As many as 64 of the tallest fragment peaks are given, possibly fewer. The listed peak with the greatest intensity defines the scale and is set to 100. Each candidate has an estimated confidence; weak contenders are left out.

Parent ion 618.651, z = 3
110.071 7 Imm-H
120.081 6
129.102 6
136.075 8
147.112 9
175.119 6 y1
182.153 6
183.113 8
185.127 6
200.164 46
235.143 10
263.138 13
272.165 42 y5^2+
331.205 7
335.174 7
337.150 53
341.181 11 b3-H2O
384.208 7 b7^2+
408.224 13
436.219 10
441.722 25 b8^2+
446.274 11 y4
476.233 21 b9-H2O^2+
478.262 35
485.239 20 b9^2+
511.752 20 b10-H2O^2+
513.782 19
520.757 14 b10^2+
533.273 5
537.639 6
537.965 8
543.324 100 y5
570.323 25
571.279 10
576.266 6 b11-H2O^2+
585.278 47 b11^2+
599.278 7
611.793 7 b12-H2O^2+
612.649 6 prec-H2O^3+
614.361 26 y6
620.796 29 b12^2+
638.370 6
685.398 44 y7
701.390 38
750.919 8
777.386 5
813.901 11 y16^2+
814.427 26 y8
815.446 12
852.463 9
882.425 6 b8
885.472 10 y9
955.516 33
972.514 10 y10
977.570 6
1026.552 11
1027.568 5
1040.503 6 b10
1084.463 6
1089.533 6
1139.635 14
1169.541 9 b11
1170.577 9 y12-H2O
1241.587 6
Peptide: RAMIGHTDSAEAAPGTIR (0.90)
Bond coverage: 10 of 17
Cleavage: one end was not made by the enzyme

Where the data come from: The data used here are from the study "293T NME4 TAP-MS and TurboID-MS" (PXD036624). organism=Homo sapiens. Recorded for this sample: strain: HEK293T; material: cells; treatment: bait: NME4. The proteins underwent trypsin digestion. Acquisition details: instrument Q Exactive HF, fragmentation HCD.